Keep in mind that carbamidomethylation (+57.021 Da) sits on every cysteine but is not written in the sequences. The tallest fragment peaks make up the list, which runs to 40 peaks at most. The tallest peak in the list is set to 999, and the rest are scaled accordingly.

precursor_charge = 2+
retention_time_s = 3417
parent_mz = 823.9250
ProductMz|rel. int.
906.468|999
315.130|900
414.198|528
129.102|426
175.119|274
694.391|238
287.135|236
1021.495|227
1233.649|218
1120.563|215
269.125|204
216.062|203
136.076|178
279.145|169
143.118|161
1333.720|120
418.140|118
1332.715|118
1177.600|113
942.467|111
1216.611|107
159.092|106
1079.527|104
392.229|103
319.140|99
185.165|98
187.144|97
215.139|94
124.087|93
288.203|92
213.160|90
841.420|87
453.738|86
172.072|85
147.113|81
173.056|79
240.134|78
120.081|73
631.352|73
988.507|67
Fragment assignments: {"y1": 175.119, "y5": 694.391, "y7": 906.468, "y7^2": 453.738, "y8": 1021.495, "y9": 1120.563, "y10": 1233.649, "y11": 1332.715, "b2": 216.062, "b3": 315.130, "b4": 414.198, "y10-NH3": 1216.611, "a3": 287.135, "int. VL-CO": 185.165, "int. VL": 213.160, "imm(Y)": 136.076, "y11 iso1": 1333.720}
Proposed peptide: (carb)-DGVVLVDPDYLKDR, 99%
Molecular formula: C72H115N19O25; Theoretical neutral mass: 1645.8312 Da; Precursor error: +2.6 ppm; Matched intensity: 64%; Protein match: Beta-arrestin-2 (ARRB2, P32121); Position in protein: 39-52; Precursor neutral mass: 1645.835 Da

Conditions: Sample species: Homo sapiens. Conditions of this sample: clinical group: histologically normal; time: adult; material: natural killer cells; extract: basic reversed-phase peptide fractionation; method: basic reversed-phase fractionation, LTQ Orbitrap Elite; fraction: 27. Which fragmentation method? HCD.